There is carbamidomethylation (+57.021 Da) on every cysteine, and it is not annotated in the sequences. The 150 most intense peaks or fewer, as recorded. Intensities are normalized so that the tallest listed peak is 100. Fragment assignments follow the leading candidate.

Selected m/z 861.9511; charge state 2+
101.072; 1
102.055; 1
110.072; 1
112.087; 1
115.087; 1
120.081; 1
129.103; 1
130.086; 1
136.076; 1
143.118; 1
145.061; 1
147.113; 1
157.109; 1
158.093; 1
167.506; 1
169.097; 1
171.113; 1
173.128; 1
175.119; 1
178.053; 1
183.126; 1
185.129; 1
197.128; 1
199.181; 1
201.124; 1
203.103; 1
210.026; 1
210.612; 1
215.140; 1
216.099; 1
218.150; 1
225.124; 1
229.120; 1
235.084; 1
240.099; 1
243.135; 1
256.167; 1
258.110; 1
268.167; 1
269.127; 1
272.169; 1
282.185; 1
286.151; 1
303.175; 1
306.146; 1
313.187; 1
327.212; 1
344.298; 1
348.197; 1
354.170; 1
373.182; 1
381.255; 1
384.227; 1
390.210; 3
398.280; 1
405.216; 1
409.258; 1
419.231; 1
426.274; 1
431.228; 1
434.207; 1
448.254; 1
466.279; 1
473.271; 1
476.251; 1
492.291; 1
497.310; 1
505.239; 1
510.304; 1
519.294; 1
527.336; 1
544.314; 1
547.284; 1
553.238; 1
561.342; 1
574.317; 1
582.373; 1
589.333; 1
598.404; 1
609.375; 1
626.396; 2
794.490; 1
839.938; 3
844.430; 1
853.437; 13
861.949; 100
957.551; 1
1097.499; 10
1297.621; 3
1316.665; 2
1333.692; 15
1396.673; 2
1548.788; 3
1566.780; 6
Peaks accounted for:
101.07 imm Q
112.09 imm R-NH3
120.08 imm F
136.08 imm Y
143.12 int AV-CO
157.11 y1-H2O
158.09 y1-NH3
169.10 int PA
171.11 int AV
173.13 int VT-CO
175.12 y1
197.13 int VP
201.12 int VT
216.10 int SQ
268.17 int VPA
286.15 y2-NH3
303.18 y2
327.21 b3
373.18 y3-NH3
390.21 y3
409.26 b4-NH3
426.27 b4
431.23 int VPAY
505.24 y4
510.30 b5-NH3
527.34 b5
598.40 a6
609.38 b6-NH3
626.40 b6
794.49 b8
853.44 p-NH3++
861.95 p++
957.55 b9
1097.50 y9
1297.62 y11
1316.67 b12-NH3
1333.69 b12
1396.67 y12
1548.79 b14
1566.78 y14
Top hit: RAVVTVPAYFNDSQR [99%]
Elemental formula: C76H119N23O23 | Calculated monoisotopic mass: 1721.8849 Da | Precursor error: +1.6 ppm | Bonds covered: 11 of 14 | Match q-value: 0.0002 | Observed mass: 1721.888 Da | Residues the ladder does not order: A2-V3, P7-A8, F10-N11

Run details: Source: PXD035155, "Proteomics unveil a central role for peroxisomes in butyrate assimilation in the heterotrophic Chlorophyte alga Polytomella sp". Sampled organism(s): Polytomella sp. SAG 198.80. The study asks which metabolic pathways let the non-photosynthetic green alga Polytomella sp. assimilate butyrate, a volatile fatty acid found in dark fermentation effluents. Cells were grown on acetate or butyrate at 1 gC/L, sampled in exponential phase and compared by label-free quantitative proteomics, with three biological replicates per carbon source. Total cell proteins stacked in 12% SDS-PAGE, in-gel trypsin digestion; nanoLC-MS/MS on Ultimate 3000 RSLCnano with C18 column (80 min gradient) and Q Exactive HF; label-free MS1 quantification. Recorded for this sample: strain: SAG 198.80; material: cells; medium: HBP medium with butyrate (1 gC/L); time: exponential growth phase. Digestion enzyme: trypsin. Note that the instrument was Q Exactive HF.